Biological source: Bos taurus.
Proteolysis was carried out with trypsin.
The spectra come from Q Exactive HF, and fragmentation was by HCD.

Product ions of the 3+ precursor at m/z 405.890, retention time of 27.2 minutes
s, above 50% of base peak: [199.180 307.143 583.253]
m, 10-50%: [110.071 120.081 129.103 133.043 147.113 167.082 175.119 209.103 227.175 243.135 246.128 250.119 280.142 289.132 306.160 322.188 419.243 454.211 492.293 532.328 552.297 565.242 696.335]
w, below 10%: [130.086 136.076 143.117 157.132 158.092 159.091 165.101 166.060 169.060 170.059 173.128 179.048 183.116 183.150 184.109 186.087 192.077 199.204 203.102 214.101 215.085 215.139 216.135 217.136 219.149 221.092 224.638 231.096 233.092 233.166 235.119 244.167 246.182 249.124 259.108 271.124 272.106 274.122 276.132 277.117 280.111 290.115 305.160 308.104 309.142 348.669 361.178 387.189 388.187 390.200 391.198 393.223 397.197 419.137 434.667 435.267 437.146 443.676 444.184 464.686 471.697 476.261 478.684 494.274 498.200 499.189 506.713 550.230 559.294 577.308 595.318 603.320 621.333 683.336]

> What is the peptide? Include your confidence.
AHALTTEGIFR
Probability: 0.99
Competing matches: none in contention

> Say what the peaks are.
175.119  y1
492.293  y4
120.081  F immonium
322.188  y2
209.103  b2
280.142  b3
110.071  H immonium
621.333  y5
476.261  b5-18
305.160  y2-17
158.092  y1-17
603.320  y5-18
393.223  b4
435.267  y3
577.308  b6-18
494.274  b5
391.198  b8^2
595.318  b6

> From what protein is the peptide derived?
Rho GTPase activating protein 1 (ARHGAP1, A0AAA9SMB1), residues 282 to 292.

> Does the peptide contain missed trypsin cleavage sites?
There are none.